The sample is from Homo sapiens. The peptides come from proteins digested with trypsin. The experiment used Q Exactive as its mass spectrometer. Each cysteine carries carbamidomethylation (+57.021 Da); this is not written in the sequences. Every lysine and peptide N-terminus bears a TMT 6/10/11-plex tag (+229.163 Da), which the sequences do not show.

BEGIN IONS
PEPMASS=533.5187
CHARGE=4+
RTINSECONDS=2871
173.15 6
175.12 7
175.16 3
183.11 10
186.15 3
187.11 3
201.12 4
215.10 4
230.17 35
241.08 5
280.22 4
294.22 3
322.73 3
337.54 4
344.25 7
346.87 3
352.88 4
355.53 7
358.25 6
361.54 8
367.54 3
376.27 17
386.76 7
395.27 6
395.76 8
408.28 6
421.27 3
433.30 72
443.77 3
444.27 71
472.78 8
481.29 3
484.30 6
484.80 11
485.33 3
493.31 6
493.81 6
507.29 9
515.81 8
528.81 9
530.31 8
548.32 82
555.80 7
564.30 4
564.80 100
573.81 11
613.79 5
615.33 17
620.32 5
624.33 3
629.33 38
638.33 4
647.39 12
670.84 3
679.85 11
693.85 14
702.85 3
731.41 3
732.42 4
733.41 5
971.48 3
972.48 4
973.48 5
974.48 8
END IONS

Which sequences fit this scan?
{"KGAGDGS[Phospho]DEEVDGK": "very strong, 99%"}

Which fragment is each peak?
564.80  b8-H3PO4^2
548.32  y3
433.30  y2
444.27  b5^2
629.33  b9-H3PO4^2
230.17  cleaved tag
376.27  y1
693.85  b10-H3PO4^2
647.39  y4
507.29  b7-H3PO4^2
530.31  y3-H2O
472.78  b6^2
386.76  b4^2
358.25  b3^2
613.79  b8^2
215.10  internal VD
322.73  b2^2
187.11  internal VD-CO
294.22  b1^2